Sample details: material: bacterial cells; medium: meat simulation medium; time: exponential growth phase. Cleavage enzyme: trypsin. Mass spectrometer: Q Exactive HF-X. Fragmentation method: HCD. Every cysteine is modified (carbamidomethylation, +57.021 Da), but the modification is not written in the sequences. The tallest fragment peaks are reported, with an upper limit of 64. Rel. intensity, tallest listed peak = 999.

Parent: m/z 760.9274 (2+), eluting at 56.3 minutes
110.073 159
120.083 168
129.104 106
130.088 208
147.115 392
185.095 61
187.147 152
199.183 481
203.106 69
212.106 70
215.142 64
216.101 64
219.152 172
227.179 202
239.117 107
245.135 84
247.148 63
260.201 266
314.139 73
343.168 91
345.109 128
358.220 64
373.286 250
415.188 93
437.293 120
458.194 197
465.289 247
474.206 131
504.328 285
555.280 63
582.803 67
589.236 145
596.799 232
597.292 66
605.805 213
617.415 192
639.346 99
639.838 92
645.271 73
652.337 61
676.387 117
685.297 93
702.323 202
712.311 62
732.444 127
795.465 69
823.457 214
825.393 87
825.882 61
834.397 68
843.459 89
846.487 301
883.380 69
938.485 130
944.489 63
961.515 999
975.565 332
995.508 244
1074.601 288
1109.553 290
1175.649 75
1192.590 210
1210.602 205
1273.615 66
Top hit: TTETLPLIFEQTK (prob. 90%)
Molecular formula: C69H113N15O23
Mass error: +17.7 ppm
Share of listed intensity explained: 14%
Taxon: Brochothrix thermosphacta
Observed mass: 1519.840 Da
Residues the ladder does not order: E3-L5, P6-I8, F9-T12
Labelled peaks: 147.115 [y1] | 652.337 [y5] | 975.565 [y8] | 203.106 [b2] | 130.088 [y1-NH3] | 185.095 [b2-H2O] | 314.139 [b3-H2O] | 415.188 [b4-H2O] | 120.083 [Imm-F]